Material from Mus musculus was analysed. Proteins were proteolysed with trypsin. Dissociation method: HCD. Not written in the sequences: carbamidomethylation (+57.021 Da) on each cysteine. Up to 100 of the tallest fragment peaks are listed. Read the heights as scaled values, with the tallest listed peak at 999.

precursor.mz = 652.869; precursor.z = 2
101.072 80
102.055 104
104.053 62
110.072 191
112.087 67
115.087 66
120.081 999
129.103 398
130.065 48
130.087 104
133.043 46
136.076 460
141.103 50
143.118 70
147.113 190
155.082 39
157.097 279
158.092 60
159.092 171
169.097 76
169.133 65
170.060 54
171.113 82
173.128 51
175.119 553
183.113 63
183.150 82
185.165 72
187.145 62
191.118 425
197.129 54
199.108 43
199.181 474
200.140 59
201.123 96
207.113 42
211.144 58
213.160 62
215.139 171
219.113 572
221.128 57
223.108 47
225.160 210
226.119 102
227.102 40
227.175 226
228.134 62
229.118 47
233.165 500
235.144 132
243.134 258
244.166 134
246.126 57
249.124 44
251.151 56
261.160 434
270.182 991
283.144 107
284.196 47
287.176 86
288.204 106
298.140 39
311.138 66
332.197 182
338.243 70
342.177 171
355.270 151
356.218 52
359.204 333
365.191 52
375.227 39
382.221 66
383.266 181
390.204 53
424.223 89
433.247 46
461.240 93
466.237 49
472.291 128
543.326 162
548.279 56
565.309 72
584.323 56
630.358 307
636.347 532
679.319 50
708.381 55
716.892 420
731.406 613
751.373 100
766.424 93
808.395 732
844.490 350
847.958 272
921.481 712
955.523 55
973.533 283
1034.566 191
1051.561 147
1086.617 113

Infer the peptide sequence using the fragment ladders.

In neutral form, the 2+ precursor at m/z 652.869 has a mass of 1303.723 Da.

y series read C-terminus first; origin at water plus a proton (19.018):
y1 175.119: +156.101 = R
y3 359.204: +184.085 = maybe P + S; order not shown
y4 472.291: +113.087 = L/I
y5 543.326: +71.035 = A
y6 630.358: +87.032 = S
y7 731.406: +101.048 = T
y8 844.490: +113.084 = L/I
y9 973.533: +129.043 = E
y10 1086.617: +113.084 = L/I
Whole peptide (MH+) minus the last y ion: 218.11 = maybe A + F; order not shown

The b-ion series, read from the N-terminus, with a start of 1.007 (one proton):
b2 219.113: +218.106 = maybe A + F; order not shown
b3 332.197: +113.084 = L/I
b4 461.240: +129.043 = E

Sequence with mass gaps: (218.106 Da)LELTSAL(184.085 Da)R. Mass does not tell L from I, so L stands for either.

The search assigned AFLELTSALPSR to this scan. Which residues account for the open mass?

- AF: calculated 218.106, observed 218.106
- PS: calculated 184.085, observed 184.085
The peptide's calculated mass is 1303.714 Da.

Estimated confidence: probable
Interpreted peaks:
  102.06 E immonium
  112.09 R-17 immonium
  120.08 F immonium
  158.09 y1-17
  175.12 y1
  191.12 a2
  219.11 b2
  332.20 b3
  342.18 y3-17
  356.22 LEL internal
  359.20 y3
  390.20 FLE internal
  433.25 a4
  461.24 b4
  472.29 y4
  543.33 y5
  630.36 y6
  731.41 y7
  844.49 y8
  955.52 y9-18
  973.53 y9
  1086.62 y10